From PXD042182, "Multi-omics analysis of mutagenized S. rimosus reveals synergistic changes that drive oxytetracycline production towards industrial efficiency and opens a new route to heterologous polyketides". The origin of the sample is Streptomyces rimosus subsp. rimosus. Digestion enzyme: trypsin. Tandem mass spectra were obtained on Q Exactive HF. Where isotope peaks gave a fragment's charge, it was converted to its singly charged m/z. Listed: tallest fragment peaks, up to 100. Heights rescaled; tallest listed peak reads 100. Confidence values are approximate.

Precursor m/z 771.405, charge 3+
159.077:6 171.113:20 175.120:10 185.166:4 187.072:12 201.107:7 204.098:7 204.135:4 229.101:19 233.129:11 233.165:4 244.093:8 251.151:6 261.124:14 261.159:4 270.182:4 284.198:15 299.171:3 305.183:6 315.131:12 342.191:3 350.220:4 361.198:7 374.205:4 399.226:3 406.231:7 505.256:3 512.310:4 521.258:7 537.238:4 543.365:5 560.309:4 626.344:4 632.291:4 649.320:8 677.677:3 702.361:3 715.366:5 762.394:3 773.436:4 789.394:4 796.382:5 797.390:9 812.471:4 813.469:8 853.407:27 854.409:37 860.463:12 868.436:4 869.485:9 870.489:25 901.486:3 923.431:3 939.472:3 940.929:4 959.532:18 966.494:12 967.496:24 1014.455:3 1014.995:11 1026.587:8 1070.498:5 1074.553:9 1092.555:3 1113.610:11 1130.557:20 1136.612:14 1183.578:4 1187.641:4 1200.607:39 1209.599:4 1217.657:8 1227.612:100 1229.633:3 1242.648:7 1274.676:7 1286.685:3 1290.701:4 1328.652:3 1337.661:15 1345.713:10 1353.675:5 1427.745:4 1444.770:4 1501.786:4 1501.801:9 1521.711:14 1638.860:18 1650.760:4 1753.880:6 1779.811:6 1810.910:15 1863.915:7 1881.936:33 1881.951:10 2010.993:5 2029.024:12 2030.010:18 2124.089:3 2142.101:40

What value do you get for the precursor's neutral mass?
(m/z − 1.00728) × 3 = 2311.193 Da.

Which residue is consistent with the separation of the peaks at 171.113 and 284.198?
That is a gap of 113.085, so it matches leucine or isoleucine (L/I) (residue mass 113.084).

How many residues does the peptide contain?
Its length is 24 residues.

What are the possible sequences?
  AVLFAGDHGVASLDVSGRPAGSTK	secure, 99%

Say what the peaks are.
* 171.113 = b(2)
* 244.093 = internal AGD
* 284.198 = b(3)
* 374.205 = y(4)-H2O
* 560.309 = y(6)
* 773.436 = y(8)
* 860.463 = y(9)
* 868.436 = b(9)
* 959.532 = y(10)
* 967.496 = b(10)
* 1014.995 = y(21)(2+)
* 1074.553 = y(11)
* 1187.641 = y(12)
* 1274.676 = y(13)
* 1345.713 = y(14)
* 1353.675 = b(14)
* 1427.745 = y(15)-NH3
* 1444.770 = y(15)
* 1501.801 = y(16)
* 1638.860 = y(17)
* 1753.880 = y(18)
* 1810.910 = y(19)
* 1863.915 = y(20)-H2O
* 1881.936 = y(20)
* 2010.993 = y(21)-H2O
* 2029.024 = y(21)
* 2030.010 = y(21) M+1
* 2124.089 = y(22)-H2O
* 2142.101 = y(22)

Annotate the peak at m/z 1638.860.
The peak at m/z 1638.860 is y(17): the last 17 residues (HGVASLDVSGRPAGSTK), charge 1+.

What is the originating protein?
Nicotinate-nucleotide--dimethylbenzimidazole phosphoribosyltransferase (cobU1, A0ABY3Z9E9), residues 65 to 88.